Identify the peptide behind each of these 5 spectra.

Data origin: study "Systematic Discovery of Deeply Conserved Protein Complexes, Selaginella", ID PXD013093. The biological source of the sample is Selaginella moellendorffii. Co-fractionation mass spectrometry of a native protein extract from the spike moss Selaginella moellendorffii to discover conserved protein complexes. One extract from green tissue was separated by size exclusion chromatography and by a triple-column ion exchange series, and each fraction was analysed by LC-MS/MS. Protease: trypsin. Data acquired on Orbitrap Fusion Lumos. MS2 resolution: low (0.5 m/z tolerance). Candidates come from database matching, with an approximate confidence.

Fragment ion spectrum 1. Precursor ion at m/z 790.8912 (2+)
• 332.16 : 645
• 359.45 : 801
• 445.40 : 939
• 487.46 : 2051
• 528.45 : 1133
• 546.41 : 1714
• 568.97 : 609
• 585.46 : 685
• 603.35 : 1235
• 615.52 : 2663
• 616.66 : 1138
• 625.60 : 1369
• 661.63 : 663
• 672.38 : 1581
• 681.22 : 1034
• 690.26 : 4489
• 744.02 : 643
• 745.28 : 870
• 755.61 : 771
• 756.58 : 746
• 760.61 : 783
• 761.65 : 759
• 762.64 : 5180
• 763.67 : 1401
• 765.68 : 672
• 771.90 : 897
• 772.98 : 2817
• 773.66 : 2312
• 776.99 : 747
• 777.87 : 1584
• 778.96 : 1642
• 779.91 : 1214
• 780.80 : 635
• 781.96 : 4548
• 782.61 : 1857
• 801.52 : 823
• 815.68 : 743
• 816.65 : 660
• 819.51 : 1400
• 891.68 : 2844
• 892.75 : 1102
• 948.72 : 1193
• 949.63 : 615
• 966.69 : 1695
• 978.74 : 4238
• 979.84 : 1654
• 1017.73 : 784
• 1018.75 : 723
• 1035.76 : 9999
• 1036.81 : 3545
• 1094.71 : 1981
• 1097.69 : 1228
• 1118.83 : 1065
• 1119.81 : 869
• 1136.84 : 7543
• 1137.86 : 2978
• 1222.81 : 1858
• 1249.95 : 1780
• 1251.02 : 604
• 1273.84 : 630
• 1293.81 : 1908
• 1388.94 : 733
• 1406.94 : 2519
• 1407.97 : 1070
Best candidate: AMELTGSEFQQALR 99%
Formula: C67H109N19O23S; Calculated monoisotopic mass: 1579.7664 Da; Measured neutral mass: 1579.768 Da
Fragment ions:
• 332.16 : 645 "b3"
• 359.45 : 801 "y3"
• 445.40 : 939 "b4"
• 487.46 : 2051 "y4"
• 528.45 : 1133 "b5-H2O"
• 546.41 : 1714 "b5"
• 568.97 : 609 "y10²⁺"
• 585.46 : 685 "b6-H2O"
• 603.35 : 1235 "b6"
• 615.52 : 2663 "y5"
• 616.66 : 1138 "y5 M+1"
• 625.60 : 1369 "y11²⁺"
• 661.63 : 663 "?"
• 672.38 : 1581 "b7-H2O"
• 681.22 : 1034 "y12-H2O²⁺"
• 690.26 : 4489 "y12²⁺"
• 744.02 : 643 "?"
• 745.28 : 870 "?"
• 755.61 : 771 "y13²⁺"
• 756.58 : 746 "?"
• 760.61 : 783 "?"
• 761.65 : 759 "?"
• 762.64 : 5180 "y6"
• 763.67 : 1401 "y6 M+1"
• 765.68 : 672 "?"
• 771.90 : 897 "?"
• 772.98 : 2817 "?"
• 773.66 : 2312 "?"
• 776.99 : 747 "?"
• 777.87 : 1584 "?"
• 778.96 : 1642 "?"
• 779.91 : 1214 "?"
• 780.80 : 635 "?"
• 781.96 : 4548 "parent-H2O²⁺"
• 782.61 : 1857 "?"
• 801.52 : 823 "b8-H2O"
• 815.68 : 743 "?"
• 816.65 : 660 "?"
• 819.51 : 1400 "b8"
• 891.68 : 2844 "y7"
• 892.75 : 1102 "y7 M+1"
• 948.72 : 1193 "b9-H2O"
• 949.63 : 615 "b9-H2O M+1"
• 966.69 : 1695 "b9"
• 978.74 : 4238 "y8"
• 979.84 : 1654 "y8 M+1"
• 1017.73 : 784 "y9-H2O"
• 1018.75 : 723 "?"
• 1035.76 : 9999 "y9"
• 1036.81 : 3545 "y9 M+1"
• 1094.71 : 1981 "b10"
• 1097.69 : 1228 "?"
• 1118.83 : 1065 "y10-H2O"
• 1119.81 : 869 "y10-H2O M+1"
• 1136.84 : 7543 "y10"
• 1137.86 : 2978 "y10 M+1"
• 1222.81 : 1858 "b11"
• 1249.95 : 1780 "y11"
• 1251.02 : 604 "y11 M+1"
• 1273.84 : 630 "?"
• 1293.81 : 1908 "b12"
• 1388.94 : 733 "b13-H2O"
• 1406.94 : 2519 "b13"
• 1407.97 : 1070 "b13 M+1"

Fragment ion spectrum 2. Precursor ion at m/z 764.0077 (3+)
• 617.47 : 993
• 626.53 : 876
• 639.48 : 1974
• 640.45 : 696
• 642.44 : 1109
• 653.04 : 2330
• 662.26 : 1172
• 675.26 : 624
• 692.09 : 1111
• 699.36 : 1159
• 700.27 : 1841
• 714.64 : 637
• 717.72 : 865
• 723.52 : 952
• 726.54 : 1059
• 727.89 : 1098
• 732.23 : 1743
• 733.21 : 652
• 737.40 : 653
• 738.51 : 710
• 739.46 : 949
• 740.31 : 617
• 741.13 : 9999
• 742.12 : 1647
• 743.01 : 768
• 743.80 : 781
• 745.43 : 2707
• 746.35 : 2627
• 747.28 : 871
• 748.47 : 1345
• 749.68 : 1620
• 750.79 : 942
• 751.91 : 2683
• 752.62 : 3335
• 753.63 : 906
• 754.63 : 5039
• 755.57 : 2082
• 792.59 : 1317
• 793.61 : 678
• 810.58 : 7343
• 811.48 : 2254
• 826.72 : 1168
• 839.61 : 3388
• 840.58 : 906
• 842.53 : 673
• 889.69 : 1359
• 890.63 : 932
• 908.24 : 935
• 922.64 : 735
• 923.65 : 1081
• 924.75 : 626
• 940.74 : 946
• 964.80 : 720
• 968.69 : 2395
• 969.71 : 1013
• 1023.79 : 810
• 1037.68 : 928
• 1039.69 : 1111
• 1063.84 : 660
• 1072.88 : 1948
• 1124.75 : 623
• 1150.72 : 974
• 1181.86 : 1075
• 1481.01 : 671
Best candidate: QAPPSGGGSAPGGETAEAEYDDVK 90%
Formula: C95H144N26O40; Calculated monoisotopic mass: 2289.0033 Da; Measured neutral mass: 2289.001 Da
Fragment ions:
• 617.47 : 993 "b15-H2O²⁺"
• 626.53 : 876 "b15²⁺"
• 639.48 : 1974 "y5"
• 640.45 : 696 "y5 M+1"
• 642.44 : 1109 "?"
• 653.04 : 2330 "b16-H2O²⁺"
• 662.26 : 1172 "b16²⁺"
• 675.26 : 624 "?"
• 692.09 : 1111 "?"
• 699.36 : 1159 "?"
• 700.27 : 1841 "?"
• 714.64 : 637 "?"
• 717.72 : 865 "b17-H2O²⁺"
• 723.52 : 952 "?"
• 726.54 : 1059 "b17²⁺"
• 727.89 : 1098 "?"
• 732.23 : 1743 "?"
• 733.21 : 652 "?"
• 737.40 : 653 "?"
• 738.51 : 710 "?"
• 739.46 : 949 "b9"
• 740.31 : 617 "?"
• 741.13 : 9999 "y14²⁺"
• 742.12 : 1647 "?"
• 743.01 : 768 "?"
• 743.80 : 781 "?"
• 745.43 : 2707 "?"
• 746.35 : 2627 "?"
• 747.28 : 871 "?"
• 748.47 : 1345 "?"
• 749.68 : 1620 "?"
• 750.79 : 942 "?"
• 751.91 : 2683 "?"
• 752.62 : 3335 "?"
• 753.63 : 906 "?"
• 754.63 : 5039 "?"
• 755.57 : 2082 "?"
• 792.59 : 1317 "b10-H2O"
• 793.61 : 678 "?"
• 810.58 : 7343 "b10"
• 811.48 : 2254 "b10 M+1"
• 826.72 : 1168 "b19²⁺"
• 839.61 : 3388 "y7"
• 840.58 : 906 "y7 M+1"
• 842.53 : 673 "?"
• 889.69 : 1359 "b11-H2O"
• 890.63 : 932 "?"
• 908.24 : 935 "b20²⁺"
• 922.64 : 735 "?"
• 923.65 : 1081 "?"
• 924.75 : 626 "?"
• 940.74 : 946 "?"
• 964.80 : 720 "b12"
• 968.69 : 2395 "y8"
• 969.71 : 1013 "y8 M+1"
• 1023.79 : 810 "?"
• 1037.68 : 928 "?"
• 1039.69 : 1111 "y9"
• 1063.84 : 660 "b23-H2O²⁺"
• 1072.88 : 1948 "b23²⁺ or y23-H2O²⁺"
• 1124.75 : 623 "?"
• 1150.72 : 974 "b14"
• 1181.86 : 1075 "?"
• 1481.01 : 671 "y14"

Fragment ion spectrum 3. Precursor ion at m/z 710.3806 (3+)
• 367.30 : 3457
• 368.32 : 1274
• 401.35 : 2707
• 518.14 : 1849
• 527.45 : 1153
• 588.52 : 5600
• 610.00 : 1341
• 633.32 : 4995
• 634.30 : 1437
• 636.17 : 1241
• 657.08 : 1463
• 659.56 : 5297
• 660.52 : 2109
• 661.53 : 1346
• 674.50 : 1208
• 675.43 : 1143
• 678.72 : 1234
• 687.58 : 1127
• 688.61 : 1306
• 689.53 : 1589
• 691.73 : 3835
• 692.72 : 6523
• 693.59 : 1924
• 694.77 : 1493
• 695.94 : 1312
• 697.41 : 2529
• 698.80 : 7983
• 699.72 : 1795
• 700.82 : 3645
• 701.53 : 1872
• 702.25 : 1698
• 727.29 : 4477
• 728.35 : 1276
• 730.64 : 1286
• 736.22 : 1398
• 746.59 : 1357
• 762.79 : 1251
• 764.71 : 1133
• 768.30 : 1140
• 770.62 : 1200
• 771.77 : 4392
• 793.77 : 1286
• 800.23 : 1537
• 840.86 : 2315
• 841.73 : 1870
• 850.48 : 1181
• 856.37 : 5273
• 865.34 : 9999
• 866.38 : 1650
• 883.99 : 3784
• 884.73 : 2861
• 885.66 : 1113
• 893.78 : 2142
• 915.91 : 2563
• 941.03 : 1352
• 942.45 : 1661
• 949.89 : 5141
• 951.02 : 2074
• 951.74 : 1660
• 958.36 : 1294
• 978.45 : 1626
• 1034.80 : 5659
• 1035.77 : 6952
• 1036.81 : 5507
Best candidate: DLATPPGEYILQTAAGSVLGR 90%
Formula: C94H153N25O31; Calculated monoisotopic mass: 2128.1164 Da; Protein: Enoyl reductase (ER) domain-containing protein (SELMODRAFT_268499, D8SES2); Measured neutral mass: 2128.120 Da
Fragment ions:
• 367.30 : 3457 "?"
• 368.32 : 1274 "?"
• 401.35 : 2707 "b4"
• 518.14 : 1849 "?"
• 527.45 : 1153 "?"
• 588.52 : 5600 "y6"
• 610.00 : 1341 "?"
• 633.32 : 4995 "?"
• 634.30 : 1437 "?"
• 636.17 : 1241 "?"
• 657.08 : 1463 "?"
• 659.56 : 5297 "y7"
• 660.52 : 2109 "y7 M+1"
• 661.53 : 1346 "?"
• 674.50 : 1208 "?"
• 675.43 : 1143 "?"
• 678.72 : 1234 "?"
• 687.58 : 1127 "?"
• 688.61 : 1306 "?"
• 689.53 : 1589 "?"
• 691.73 : 3835 "b13-H2O²⁺"
• 692.72 : 6523 "?"
• 693.59 : 1924 "?"
• 694.77 : 1493 "?"
• 695.94 : 1312 "?"
• 697.41 : 2529 "?"
• 698.80 : 7983 "?"
• 699.72 : 1795 "?"
• 700.82 : 3645 "b13²⁺"
• 701.53 : 1872 "?"
• 702.25 : 1698 "?"
• 727.29 : 4477 "b14-H2O²⁺"
• 728.35 : 1276 "?"
• 730.64 : 1286 "y8"
• 736.22 : 1398 "b14²⁺"
• 746.59 : 1357 "?"
• 762.79 : 1251 "?"
• 764.71 : 1133 "?"
• 768.30 : 1140 "y15²⁺"
• 770.62 : 1200 "?"
• 771.77 : 4392 "b15²⁺"
• 793.77 : 1286 "?"
• 800.23 : 1537 "b16²⁺"
• 840.86 : 2315 "?"
• 841.73 : 1870 "?"
• 850.48 : 1181 "?"
• 856.37 : 5273 "?"
• 865.34 : 9999 "y17²⁺"
• 866.38 : 1650 "?"
• 883.99 : 3784 "?"
• 884.73 : 2861 "?"
• 885.66 : 1113 "?"
• 893.78 : 2142 "?"
• 915.91 : 2563 "y18²⁺"
• 941.03 : 1352 "?"
• 942.45 : 1661 "?"
• 949.89 : 5141 "b19²⁺"
• 951.02 : 2074 "?"
• 951.74 : 1660 "?"
• 958.36 : 1294 "?"
• 978.45 : 1626 "b20²⁺"
• 1034.80 : 5659 "?"
• 1035.77 : 6952 "?"
• 1036.81 : 5507 "?"

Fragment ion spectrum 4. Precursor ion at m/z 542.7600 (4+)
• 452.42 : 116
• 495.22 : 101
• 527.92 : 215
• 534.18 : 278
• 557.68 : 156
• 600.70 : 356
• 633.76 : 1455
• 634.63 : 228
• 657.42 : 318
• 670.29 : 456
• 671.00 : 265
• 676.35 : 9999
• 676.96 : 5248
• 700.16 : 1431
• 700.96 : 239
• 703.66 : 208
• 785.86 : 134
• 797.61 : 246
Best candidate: AAGAVEVGTHHHDAESFTFGK 99%
Formula: C95H138N28O31; Calculated monoisotopic mass: 2167.0083 Da; Measured neutral mass: 2167.011 Da
Fragment ions:
• 452.42 : 116 "?"
• 495.22 : 101 "?"
• 527.92 : 215 "?"
• 534.18 : 278 "?"
• 557.68 : 156 "?"
• 600.70 : 356 "?"
• 633.76 : 1455 "y17³⁺ or b13-NH3²⁺"
• 634.63 : 228 "?"
• 657.42 : 318 "?"
• 670.29 : 456 "?"
• 671.00 : 265 "?"
• 676.35 : 9999 "y19³⁺"
• 676.96 : 5248 "b14²⁺"
• 700.16 : 1431 "y20³⁺"
• 700.96 : 239 "?"
• 703.66 : 208 "?"
• 785.86 : 134 "?"
• 797.61 : 246 "?"

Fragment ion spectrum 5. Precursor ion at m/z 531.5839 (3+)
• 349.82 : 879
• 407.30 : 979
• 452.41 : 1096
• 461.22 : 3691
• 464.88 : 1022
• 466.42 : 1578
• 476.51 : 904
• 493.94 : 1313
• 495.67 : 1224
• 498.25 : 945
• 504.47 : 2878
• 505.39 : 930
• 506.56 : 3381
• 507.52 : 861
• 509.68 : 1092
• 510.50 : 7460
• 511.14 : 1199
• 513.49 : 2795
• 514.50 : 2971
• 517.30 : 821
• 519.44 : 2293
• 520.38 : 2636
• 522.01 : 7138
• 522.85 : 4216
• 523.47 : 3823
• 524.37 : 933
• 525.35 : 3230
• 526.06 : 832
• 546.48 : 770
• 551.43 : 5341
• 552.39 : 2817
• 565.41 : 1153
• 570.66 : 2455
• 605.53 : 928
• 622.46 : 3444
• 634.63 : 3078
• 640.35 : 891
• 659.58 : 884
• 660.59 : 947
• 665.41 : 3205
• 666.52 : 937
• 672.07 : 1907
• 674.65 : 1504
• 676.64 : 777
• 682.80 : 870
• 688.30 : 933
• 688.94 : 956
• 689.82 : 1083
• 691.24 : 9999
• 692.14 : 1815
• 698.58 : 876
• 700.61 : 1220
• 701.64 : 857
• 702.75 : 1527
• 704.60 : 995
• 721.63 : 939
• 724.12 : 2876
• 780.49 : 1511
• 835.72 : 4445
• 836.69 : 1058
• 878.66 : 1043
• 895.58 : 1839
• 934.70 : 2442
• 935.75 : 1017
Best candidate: HLDEGLDDM(+15.99)PAHVK 99%
Formula: C67H105N19O24S; Calculated monoisotopic mass: 1591.7301 Da; Measured neutral mass: 1591.730 Da
Fragment ions:
• 349.82 : 879 "?"
• 407.30 : 979 "y7²⁺"
• 452.41 : 1096 "?"
• 461.22 : 3691 "?"
• 464.88 : 1022 "y8²⁺"
• 466.42 : 1578 "?"
• 476.51 : 904 "?"
• 493.94 : 1313 "?"
• 495.67 : 1224 "?"
• 498.25 : 945 "?"
• 504.47 : 2878 "?"
• 505.39 : 930 "?"
• 506.56 : 3381 "?"
• 507.52 : 861 "?"
• 509.68 : 1092 "?"
• 510.50 : 7460 "?"
• 511.14 : 1199 "?"
• 513.49 : 2795 "?"
• 514.50 : 2971 "?"
• 517.30 : 821 "?"
• 519.44 : 2293 "?"
• 520.38 : 2636 "?"
• 522.01 : 7138 "b9²⁺"
• 522.85 : 4216 "?"
• 523.47 : 3823 "?"
• 524.37 : 933 "?"
• 525.35 : 3230 "?"
• 526.06 : 832 "?"
• 546.48 : 770 "?"
• 551.43 : 5341 "y5"
• 552.39 : 2817 "?"
• 565.41 : 1153 "?"
• 570.66 : 2455 "b10²⁺"
• 605.53 : 928 "?"
• 622.46 : 3444 "?"
• 634.63 : 3078 "?"
• 640.35 : 891 "?"
• 659.58 : 884 "?"
• 660.59 : 947 "?"
• 665.41 : 3205 "b6"
• 666.52 : 937 "b6 M+1"
• 672.07 : 1907 "y12²⁺"
• 674.65 : 1504 "b12²⁺"
• 676.64 : 777 "?"
• 682.80 : 870 "?"
• 688.30 : 933 "?"
• 688.94 : 956 "?"
• 689.82 : 1083 "?"
• 691.24 : 9999 "?"
• 692.14 : 1815 "?"
• 698.58 : 876 "y6"
• 700.61 : 1220 "?"
• 701.64 : 857 "?"
• 702.75 : 1527 "?"
• 704.60 : 995 "?"
• 721.63 : 939 "?"
• 724.12 : 2876 "b13²⁺"
• 780.49 : 1511 "b7"
• 835.72 : 4445 "?"
• 836.69 : 1058 "?"
• 878.66 : 1043 "?"
• 895.58 : 1839 "b8"
• 934.70 : 2442 "?"
• 935.75 : 1017 "?"